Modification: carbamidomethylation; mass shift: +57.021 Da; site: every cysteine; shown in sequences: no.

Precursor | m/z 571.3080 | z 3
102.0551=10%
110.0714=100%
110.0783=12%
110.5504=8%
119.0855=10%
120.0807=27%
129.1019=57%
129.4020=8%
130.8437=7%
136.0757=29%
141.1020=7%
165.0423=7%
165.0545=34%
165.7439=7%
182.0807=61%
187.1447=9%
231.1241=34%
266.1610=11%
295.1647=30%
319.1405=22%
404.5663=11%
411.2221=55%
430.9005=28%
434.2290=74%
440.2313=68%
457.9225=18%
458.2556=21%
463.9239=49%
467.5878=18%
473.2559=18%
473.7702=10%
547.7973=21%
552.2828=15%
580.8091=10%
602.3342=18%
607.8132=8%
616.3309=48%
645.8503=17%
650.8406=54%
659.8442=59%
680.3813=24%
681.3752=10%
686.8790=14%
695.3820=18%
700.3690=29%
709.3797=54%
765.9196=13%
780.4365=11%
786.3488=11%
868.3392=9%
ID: (pyro)-QRLGNKTEIAHSVLY [0.99]
Modified residues: cyclisation to pyroglutamate on the N-terminus
Theoretical neutral mass: 1710.9053 Da
Error: -1.8 ppm
Share of listed intensity explained: 43%
Bonds covered: 7 of 14
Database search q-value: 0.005
Taxon: Homo sapiens
Neutral mass: 1710.902 Da
Fragment assignments:
| m/z | ion |
|---|---|
| 182.0807 | y1 |
| 295.1647 | y2 |
| 580.8091 | y10^2 |
| 552.2828 | b5 |
| 680.3813 | b6 |
| 547.7973 | b10^2 |
| 616.3309 | b11^2 |
| 659.8442 | b12^2 |
| 709.3797 | b13^2 |
| 765.9196 | b14^2 |
| 607.8132 | b11-NH3^2 |
| 650.8406 | b12-H2O^2 |
| 700.3690 | b13-H2O^2 |
| 102.0551 | imm. E |
| 110.0714 | imm. H |
| 136.0757 | imm. Y |

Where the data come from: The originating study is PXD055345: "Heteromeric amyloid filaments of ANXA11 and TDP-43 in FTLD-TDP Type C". The sample was taken from Homo sapiens. Experimental condition: material: prefrontal cortex, sarkosyl-insoluble filament extract; clinical group: FTLD-TDP type C; extract: sarkosyl-insoluble, chymotrypsin digest; fraction: 5. Cleavage enzyme: chymotrypsin. Instrument: Q Exactive Plus; fragmentation: HCD.